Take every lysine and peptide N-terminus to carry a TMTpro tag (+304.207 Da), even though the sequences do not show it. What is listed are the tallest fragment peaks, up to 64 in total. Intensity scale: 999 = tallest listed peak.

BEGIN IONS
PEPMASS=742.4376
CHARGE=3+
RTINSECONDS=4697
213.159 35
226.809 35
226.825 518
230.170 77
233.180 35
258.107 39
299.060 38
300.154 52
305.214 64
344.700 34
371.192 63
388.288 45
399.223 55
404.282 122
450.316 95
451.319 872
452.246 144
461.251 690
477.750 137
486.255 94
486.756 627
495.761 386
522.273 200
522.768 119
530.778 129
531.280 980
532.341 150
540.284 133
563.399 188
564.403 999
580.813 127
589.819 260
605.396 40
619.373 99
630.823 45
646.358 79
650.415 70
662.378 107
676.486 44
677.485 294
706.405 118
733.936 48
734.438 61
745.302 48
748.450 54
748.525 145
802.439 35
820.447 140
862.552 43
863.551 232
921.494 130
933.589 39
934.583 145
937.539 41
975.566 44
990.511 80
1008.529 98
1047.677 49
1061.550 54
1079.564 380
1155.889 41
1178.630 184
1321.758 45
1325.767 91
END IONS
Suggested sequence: VQSSNTSAVLADAIIK - confident
Mass error: -0.6 ppm | Matched intensity: 43% | Bond coverage: 15 of 15 | Protein match: Uncharacterized protein (Bd0485, Q6MQI1) | Species: Bdellovibrio bacteriovorus | Precursor neutral mass: 2224.291 Da | Residues whose order the peaks leave open: none
What each peak is: 451.319 (y1); 564.403 (y2); 677.485 (y3); 748.525 (y4); 863.551 (y5); 934.583 (y6); 1047.677 (y7); 404.282 (b1); 532.341 (b2); 619.373 (b3); 706.405 (b4); 820.447 (b5); 921.494 (b6); 1008.529 (b7); 1079.564 (b8); 1178.630 (b9); 802.439 (b5-H2O); 990.511 (b7-H2O); 1061.550 (b8-H2O); 213.159 (VL internal); 258.107 (ADA internal); 300.154 (LAD internal); 371.192 (LADA internal); 399.223 (VLAD internal); 305.214 (whole tag)

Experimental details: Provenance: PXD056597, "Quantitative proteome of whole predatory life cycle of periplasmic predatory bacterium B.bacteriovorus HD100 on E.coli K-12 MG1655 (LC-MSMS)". The sample comes from Bdellovibrio bacteriovorus HD100. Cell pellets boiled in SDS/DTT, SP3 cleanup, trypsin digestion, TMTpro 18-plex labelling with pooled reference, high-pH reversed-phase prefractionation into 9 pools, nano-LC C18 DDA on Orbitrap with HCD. Digestion protease: trypsin. The measurements were made on Orbitrap Fusion Lumos.